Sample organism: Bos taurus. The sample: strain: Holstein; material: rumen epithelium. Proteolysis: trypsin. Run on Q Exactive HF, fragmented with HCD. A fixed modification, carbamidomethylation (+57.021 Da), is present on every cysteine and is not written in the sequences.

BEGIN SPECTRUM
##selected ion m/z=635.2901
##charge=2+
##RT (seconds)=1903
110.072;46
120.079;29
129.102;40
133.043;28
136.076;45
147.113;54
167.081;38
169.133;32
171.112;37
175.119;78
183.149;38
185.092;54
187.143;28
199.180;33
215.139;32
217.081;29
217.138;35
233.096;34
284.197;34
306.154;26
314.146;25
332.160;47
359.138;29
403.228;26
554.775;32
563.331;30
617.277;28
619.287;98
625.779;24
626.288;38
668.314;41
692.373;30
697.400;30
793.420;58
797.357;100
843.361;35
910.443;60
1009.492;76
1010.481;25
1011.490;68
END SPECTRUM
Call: EMSETELQFR - strong, 95%
PTMs: none
Formula: C53H84N14O20S
Calculated mass: 1268.5707 Da
Precursor error: -4.0 ppm
Intensity explained: 22%
Protein: Sulfotransferase 1B1 (SULT1B1, Q3T0Y3)
Location: 284-293
Species: Bos taurus
Observed mass: 1268.566 Da
Peak annotations: 175.119 y1 | 563.331 y4 | 692.373 y5 | 793.420 y6 | 1009.492 y8 | 233.096 a2 | 626.288 parent-H2O(2+) | 120.079 Imm-F
Likely co-fragmented peptide: CPTLEQYAMR/2 at m/z 634.79, with 359.138 b3 | 668.314 y5 | 797.357 y6 | 910.443 y7 | 1011.490 y8